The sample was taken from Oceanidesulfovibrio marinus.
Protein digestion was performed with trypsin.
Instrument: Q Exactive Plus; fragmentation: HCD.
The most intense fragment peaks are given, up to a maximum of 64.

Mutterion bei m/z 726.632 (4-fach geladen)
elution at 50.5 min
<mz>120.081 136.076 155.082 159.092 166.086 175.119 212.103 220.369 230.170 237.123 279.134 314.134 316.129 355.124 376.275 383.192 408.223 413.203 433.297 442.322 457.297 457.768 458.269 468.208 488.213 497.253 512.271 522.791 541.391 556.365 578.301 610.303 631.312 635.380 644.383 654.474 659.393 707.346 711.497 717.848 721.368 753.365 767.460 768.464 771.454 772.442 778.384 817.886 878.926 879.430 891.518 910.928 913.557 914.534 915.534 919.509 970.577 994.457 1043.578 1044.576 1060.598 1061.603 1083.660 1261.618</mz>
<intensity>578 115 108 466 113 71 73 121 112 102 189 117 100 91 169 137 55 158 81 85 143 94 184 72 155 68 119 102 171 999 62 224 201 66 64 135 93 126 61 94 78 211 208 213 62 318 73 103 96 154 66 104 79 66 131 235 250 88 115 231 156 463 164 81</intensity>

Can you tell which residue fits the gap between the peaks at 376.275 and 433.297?
Difference 57.022, in line with glycine (G) (residue mass 57.021).

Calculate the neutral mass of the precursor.
The value is 2902.499 Da, the product of (m/z − 1.00728) and 4.

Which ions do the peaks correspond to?
376.275 [y(1)], 433.297 [y(2)], 497.253 [y(6)²⁺], 610.303 [y(8)²⁺], 717.848 [y(10)²⁺], 753.365 [y(11)²⁺], 817.886 [y(12)²⁺], 910.928 [y(13)²⁺], 442.322 [b(2)], 541.391 [b(3)], 654.474 [b(4)], 711.497 [b(5)], 913.557 [b(7)], 970.577 [b(8)], 1083.660 [b(9)], 578.301 [y(8)-CH4SO²⁺], 721.368 [y(11)-CH4SO²⁺], 878.926 [y(13)-CH4SO²⁺], 488.213 [int. WEAT], 120.081 [imm F], 159.092 [imm W], 230.170 [cleaved tag], 879.430 [y(13)-CH4SO²⁺ 13C]

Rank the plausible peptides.
[+229.1629]-LVVIGSDGIWEATNPEHEM[+15.9949]FGK[+229.1629], 99%